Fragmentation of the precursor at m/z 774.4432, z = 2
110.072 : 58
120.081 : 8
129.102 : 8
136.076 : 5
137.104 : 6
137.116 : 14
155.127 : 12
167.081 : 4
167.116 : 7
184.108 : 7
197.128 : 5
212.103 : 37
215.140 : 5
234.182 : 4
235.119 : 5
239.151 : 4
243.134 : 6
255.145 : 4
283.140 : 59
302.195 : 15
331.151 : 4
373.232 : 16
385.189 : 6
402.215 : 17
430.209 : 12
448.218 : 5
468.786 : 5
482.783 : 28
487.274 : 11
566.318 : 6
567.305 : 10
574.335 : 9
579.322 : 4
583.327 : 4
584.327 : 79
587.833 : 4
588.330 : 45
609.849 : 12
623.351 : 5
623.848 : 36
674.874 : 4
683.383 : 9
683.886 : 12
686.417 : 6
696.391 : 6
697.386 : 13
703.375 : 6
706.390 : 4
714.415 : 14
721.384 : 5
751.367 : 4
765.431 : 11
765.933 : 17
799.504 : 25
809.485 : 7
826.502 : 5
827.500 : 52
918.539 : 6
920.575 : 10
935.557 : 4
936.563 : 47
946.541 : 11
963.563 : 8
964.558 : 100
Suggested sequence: R(+10.01)LYSLALHPNAFK(+8.01) (prob. 0.99)
Mods: a heavy SILAC label on R1 and a heavy SILAC label on K13 | Chemical formula: C60[13C]12H112N14[15N]6O17 | Intensity explained: 79% | Cleavages seen: 7 of 12 | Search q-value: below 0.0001 | Measured neutral mass: 1546.872 Da | Residues the ladder does not order: R1-A6
Fragment ions: 964.558 [b8], 584.327 [y5], 283.140 [internal-PNA], 110.072 [H immonium], 827.500 [b7], 936.563 [a8], 588.330 [b10²⁺], 212.103 [internal-PN], 623.848 [b11²⁺], 482.783 [b8²⁺], 799.504 [a7], 765.933 [precursor-NH3²⁺], 373.232 [y3], 302.195 [y2], 714.415 [b6], 137.116 [y1-H2O], 697.386 [b12²⁺], 430.209 [internal-PNAF], 155.127 [y1], 946.541 [b8-H2O], 765.431 [precursor-H2O²⁺], 487.274 [y4], 567.305 [y5-NH3], 120.081 [F immonium], 184.108 [internal-PN-CO], 809.485 [b7-H2O], 686.417 [a6], 235.119 [internal-HP], 721.384 [y6], 136.076 [Y immonium], 579.322 [b10-H2O²⁺]

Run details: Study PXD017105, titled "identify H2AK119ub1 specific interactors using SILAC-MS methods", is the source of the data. Species of origin: Homo sapiens. SILAC-labelled 293T nuclear extract; pull-down with biotinylated H2A or H2AK119ub1 mononucleosomes on streptavidin beads; light and heavy eluates combined, in-gel digested; nano-LC-MS/MS on Easy nLC 1000 with Q Exactive. Recorded for this sample: strain: HEK293T; material: nuclear extract pull-down; extract: mononucleosome pull-down, in-gel digest; bait: H2AK119ub1 mononucleosome and unmodified H2A mononucleosome mixed. The protease used was trypsin. How were the spectra acquired? On Q Exactive, using HCD.